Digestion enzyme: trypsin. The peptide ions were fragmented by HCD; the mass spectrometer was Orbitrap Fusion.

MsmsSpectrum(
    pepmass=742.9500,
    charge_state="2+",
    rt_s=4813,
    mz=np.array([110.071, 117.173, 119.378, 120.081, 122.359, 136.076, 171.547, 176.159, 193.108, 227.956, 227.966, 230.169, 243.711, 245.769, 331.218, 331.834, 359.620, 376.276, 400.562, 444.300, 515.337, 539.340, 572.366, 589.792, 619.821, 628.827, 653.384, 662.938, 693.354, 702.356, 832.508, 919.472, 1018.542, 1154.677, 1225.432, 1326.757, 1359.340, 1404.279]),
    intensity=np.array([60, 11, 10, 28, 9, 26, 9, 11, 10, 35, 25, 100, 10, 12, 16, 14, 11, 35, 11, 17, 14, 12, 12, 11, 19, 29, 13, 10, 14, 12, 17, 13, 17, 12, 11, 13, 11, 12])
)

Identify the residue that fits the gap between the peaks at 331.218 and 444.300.
A residue mass of 113.084, that of leucine or isoleucine (L/I), matches the observed gap of 113.082.

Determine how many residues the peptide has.
Number of residues: 9.

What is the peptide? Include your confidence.
- [TMT6plex]-TLAGFLNYK[TMT6plex], 99%

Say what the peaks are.
120.081 is immonium F | 136.076 is immonium Y | 230.169 is intact tag | 331.218 is b1 | 376.276 is y1 | 444.300 is b2 | 515.337 is b3 | 539.340 is y2 | 572.366 is b4 | 653.384 is y3 | 832.508 is b6 | 1154.677 is y8